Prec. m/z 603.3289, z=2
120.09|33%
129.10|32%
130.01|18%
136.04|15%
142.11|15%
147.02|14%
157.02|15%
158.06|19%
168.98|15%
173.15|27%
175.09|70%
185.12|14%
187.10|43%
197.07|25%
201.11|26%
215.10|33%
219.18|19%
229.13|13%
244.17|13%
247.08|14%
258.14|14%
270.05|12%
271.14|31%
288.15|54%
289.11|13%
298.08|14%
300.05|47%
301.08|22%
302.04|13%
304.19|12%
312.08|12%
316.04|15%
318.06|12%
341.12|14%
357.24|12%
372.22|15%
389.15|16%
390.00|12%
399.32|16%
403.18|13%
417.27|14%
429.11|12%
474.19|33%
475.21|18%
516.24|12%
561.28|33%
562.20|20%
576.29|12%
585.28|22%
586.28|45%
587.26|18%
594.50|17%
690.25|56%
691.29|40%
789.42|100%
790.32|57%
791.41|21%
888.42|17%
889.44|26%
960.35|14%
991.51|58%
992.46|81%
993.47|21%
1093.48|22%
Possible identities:
* LTCVVESSVLR (prob. 99%)
PTMs: none
Elemental formula: C51H92N14O17S
Calculated monoisotopic mass: 1204.6486 Da
Mass error: -4.4 ppm
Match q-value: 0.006
Observed mass: 1204.643 Da
Fragment annotation:
789.42 y7
175.09 y1
991.51 y9
790.32 y7 iso1
690.25 y6
288.15 y2
300.05 b3-H2O
187.10 a2
561.28 y5
474.19 y4
215.10 b2
271.14 y2-NH3
197.07 b2-H2O
158.06 y1-NH3
888.42 y8
594.50 parent-H2O^2
389.15 a4
157.02 y1-H2O
417.27 b4
318.06 b3
270.05 y2-H2O
516.24 b5

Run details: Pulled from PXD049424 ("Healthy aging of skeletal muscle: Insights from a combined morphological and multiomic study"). Sample: Homo sapiens. Sample conditions: material: skeletal muscle biopsy; clinical group: healthy (no neuromuscular disorder); extract: whole tissue protein lysate, tryptic digest. Protein cleavage by trypsin. MS/MS on Orbitrap Fusion Lumos, fragmentation by HCD. Fragment masses are of low resolution, good to about 0.5 m/z.